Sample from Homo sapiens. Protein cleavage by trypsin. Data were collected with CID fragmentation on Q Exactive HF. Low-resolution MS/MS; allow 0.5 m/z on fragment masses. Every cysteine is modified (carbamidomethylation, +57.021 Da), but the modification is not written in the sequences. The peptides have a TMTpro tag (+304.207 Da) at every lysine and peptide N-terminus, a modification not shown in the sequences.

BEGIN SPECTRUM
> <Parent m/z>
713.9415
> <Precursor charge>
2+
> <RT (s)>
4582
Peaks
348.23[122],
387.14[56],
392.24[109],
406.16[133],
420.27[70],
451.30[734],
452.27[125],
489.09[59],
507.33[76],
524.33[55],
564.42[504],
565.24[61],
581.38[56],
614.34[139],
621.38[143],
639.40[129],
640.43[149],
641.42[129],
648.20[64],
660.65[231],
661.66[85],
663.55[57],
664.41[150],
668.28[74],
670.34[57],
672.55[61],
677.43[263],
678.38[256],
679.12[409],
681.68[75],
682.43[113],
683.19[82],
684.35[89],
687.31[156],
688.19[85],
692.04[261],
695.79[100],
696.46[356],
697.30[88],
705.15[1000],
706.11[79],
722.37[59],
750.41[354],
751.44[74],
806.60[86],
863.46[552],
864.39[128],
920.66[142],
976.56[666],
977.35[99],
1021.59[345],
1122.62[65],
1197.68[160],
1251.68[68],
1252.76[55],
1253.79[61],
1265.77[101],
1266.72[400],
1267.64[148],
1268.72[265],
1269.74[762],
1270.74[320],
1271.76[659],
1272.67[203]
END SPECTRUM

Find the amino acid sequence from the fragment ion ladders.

The neutral mass of the precursor (m/z 713.9415, 2+) is 1425.868 Da.

y-ion series, C-terminus onward, starting at 19.018 (water plus a proton):
y1 451.30: +432.28 = K(+304.21)
y2 564.42: +113.12 = L/I
y3 677.43: +113.01 = L/I
y4 806.60: +129.17 = E
y5 920.66: +114.06 = N
y6 1021.59: +100.93 = T
From the last y ion up to MH+: 405.29 = T with the terminal +304.21

Reading the b ions from the N-terminus, with a proton (1.007) as the start:
b1 406.16: +405.15 = T with the terminal +304.21
b2 507.33: +101.17 = T
b3 621.38: +114.05 = N
b4 750.41: +129.03 = E
b5 863.46: +113.05 = L/I
b6 976.56: +113.10 = L/I
Gap from the last b ion to MH+ - H2O: 432.31 = K(+304.21)

With a calculated mass of 1425.869 Da, TTNEIIK is the matched peptide. These steps cannot tell L from I.

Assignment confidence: confident, 99%
Matched peaks: b1 at 406.16, y1 at 451.30, y1+i at 452.27, b2 at 507.33, y2 at 564.42, y2+i at 565.24, b3 at 621.38, y3 at 677.43, prec-H2O²⁺ at 705.15, a4 at 722.37, b4 at 750.41, b4+i at 751.44, y4 at 806.60, b5 at 863.46, b5+i at 864.39, y5 at 920.66, b6 at 976.56, y6 at 1021.59